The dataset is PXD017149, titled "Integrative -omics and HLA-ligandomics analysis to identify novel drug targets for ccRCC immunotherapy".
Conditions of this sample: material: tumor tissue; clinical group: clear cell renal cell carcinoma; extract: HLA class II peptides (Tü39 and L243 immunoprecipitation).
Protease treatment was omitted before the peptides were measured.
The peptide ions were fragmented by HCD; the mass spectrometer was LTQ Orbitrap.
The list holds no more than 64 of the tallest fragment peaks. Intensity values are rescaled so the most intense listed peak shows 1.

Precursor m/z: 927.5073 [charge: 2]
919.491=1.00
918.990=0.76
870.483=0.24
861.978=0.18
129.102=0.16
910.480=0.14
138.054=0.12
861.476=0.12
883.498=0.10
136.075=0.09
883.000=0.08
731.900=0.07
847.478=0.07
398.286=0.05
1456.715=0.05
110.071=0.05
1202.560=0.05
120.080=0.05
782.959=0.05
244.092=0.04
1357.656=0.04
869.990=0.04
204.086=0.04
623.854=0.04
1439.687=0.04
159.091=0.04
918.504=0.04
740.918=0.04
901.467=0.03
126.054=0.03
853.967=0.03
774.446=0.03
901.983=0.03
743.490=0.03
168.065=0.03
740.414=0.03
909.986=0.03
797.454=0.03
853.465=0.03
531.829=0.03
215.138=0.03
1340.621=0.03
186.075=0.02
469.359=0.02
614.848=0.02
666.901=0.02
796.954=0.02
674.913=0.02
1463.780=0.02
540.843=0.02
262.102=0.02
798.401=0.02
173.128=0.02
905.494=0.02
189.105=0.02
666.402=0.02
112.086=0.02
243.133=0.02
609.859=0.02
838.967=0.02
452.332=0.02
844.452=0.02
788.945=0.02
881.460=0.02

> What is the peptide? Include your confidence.
  KLRVFVYRNSLCIEN - 0.99

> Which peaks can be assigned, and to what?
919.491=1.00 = parent-NH3²⁺ iso1
918.990=0.76 = parent-NH3²⁺
870.483=0.24 = n/a
861.978=0.18 = b14²⁺ iso1
129.102=0.16 = n/a
910.480=0.14 = n/a
138.054=0.12 = n/a
861.476=0.12 = b14²⁺
883.498=0.10 = n/a
136.075=0.09 = imm(Y)
883.000=0.08 = n/a
731.900=0.07 = b12-NH3²⁺
847.478=0.07 = n/a
398.286=0.05 = b3
1456.715=0.05 = y12
110.071=0.05 = n/a
1202.560=0.05 = n/a
120.080=0.05 = imm(F)
782.959=0.05 = n/a
244.092=0.04 = y2-H2O
1357.656=0.04 = y11
869.990=0.04 = n/a
204.086=0.04 = n/a
623.854=0.04 = b10-NH3²⁺
1439.687=0.04 = y12-NH3
159.091=0.04 = n/a
918.504=0.04 = parent-H2O²⁺
740.918=0.04 = b12²⁺ iso1
901.467=0.03 = n/a
126.054=0.03 = n/a
853.967=0.03 = n/a
774.446=0.03 = n/a
901.983=0.03 = n/a
743.490=0.03 = b6
168.065=0.03 = n/a
740.414=0.03 = b12²⁺
909.986=0.03 = n/a
797.454=0.03 = b13²⁺ iso1
853.465=0.03 = n/a
531.829=0.03 = b8²⁺
215.138=0.03 = n/a
1340.621=0.03 = y11-NH3
186.075=0.02 = n/a
469.359=0.02 = n/a
614.848=0.02 = n/a
666.901=0.02 = n/a
796.954=0.02 = b13²⁺
674.913=0.02 = n/a
1463.780=0.02 = n/a
540.843=0.02 = n/a
262.102=0.02 = y2
798.401=0.02 = y13-NH3²⁺
173.128=0.02 = n/a
905.494=0.02 = n/a
189.105=0.02 = n/a
666.402=0.02 = n/a
112.086=0.02 = imm(R-NH3)
243.133=0.02 = n/a
609.859=0.02 = n/a
838.967=0.02 = n/a
452.332=0.02 = n/a
844.452=0.02 = n/a
788.945=0.02 = n/a
881.460=0.02 = n/a

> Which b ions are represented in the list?
b3, b6, b8, b12, b13 and b14.

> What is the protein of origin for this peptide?
Transforming growth factor-beta-induced protein ig-h3 (TGFBI, Q15582), residues 462 to 476.

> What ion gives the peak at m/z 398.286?
The annotation at m/z 398.286 is b3, which stands for the first 3 residues (KLR), charge 1+.